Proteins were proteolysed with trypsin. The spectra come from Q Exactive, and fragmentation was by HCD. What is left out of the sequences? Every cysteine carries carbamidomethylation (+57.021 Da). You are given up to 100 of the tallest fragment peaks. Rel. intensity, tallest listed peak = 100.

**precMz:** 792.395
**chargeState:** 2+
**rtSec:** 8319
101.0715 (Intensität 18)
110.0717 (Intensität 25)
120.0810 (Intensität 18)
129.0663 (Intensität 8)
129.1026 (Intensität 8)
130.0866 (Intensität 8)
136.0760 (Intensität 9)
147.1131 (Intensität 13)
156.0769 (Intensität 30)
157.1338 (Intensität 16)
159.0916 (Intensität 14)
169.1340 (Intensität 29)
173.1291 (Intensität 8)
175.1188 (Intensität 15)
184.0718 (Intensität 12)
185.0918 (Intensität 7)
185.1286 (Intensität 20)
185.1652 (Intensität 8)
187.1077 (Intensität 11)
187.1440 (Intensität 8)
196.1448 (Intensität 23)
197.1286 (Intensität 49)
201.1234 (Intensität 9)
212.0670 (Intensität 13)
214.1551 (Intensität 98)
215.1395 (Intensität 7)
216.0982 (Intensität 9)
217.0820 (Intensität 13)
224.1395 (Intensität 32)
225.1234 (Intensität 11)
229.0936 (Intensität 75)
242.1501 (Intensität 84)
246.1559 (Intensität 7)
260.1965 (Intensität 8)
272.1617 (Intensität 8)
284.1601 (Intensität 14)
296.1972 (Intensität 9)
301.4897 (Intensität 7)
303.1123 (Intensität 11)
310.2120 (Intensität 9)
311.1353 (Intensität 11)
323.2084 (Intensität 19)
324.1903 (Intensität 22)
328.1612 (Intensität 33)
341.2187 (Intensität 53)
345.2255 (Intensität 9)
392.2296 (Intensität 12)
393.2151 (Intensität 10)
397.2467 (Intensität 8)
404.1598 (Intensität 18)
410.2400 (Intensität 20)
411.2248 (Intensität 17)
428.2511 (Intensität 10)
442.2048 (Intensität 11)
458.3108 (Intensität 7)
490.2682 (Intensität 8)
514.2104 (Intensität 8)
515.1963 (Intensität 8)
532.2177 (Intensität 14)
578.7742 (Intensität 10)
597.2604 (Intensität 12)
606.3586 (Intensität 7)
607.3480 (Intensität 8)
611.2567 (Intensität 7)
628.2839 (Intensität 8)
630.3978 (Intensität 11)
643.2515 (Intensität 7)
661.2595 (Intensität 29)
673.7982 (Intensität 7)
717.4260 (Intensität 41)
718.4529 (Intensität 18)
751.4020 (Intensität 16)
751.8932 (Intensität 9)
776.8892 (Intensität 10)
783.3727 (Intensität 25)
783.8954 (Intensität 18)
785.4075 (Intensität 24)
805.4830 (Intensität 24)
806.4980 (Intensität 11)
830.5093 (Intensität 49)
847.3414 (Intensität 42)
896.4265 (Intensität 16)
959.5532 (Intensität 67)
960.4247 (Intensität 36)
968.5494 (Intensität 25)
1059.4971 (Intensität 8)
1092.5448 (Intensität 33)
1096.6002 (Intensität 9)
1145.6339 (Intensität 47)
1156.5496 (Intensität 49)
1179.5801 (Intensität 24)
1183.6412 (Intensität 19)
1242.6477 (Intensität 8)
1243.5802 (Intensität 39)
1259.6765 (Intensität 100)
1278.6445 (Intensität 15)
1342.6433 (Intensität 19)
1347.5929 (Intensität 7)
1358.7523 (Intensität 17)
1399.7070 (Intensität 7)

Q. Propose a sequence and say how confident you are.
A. QLVSPVLWEQTM[+15.9949]H (0.99)

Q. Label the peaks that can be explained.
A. a1 (101.0715) | imm. H (110.0717) | y1 (156.0769) | imm. W (159.0916) | a2 (214.1551) | b2-H2O (224.1395) | b2-NH3 (225.1234) | b2 (242.1501) | internal VSP (284.1601) | y2 (303.1123) | internal PVL (310.2120) | b3-H2O (323.2084) | b3-NH3 (324.1903) | b3 (341.2187) | internal LVSP (397.2467) | y3 (404.1598) | b4-H2O (410.2400) | b4-NH3 (411.2248) | b4 (428.2511) | y4-H2O (514.2104) | y4-NH3 (515.1963) | y4 (532.2177) | y9²⁺ (578.7742) | y5-CH4SO (597.2604) | b6-H2O (606.3586) | b6-NH3 (607.3480) | y5-H2O (643.2515) | y5 (661.2595) | y6 (847.3414) | y7-CH4SO (896.4265) | y7 (960.4247) | y8 (1059.4971) | y9-CH4SO (1092.5448) | y9 (1156.5496) | y10-CH4SO (1179.5801) | y10 (1243.5802) | y11-CH4SO (1278.6445) | y11 (1342.6433)

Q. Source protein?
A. Malonyl-CoA-acyl carrier protein transacylase, mitochondrial (MCAT, A0A1D5PZK7, Gallus gallus), residues 329 to 341.

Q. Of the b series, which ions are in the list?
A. b2, b3 and b4.

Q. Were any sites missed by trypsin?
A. No missed cleavages.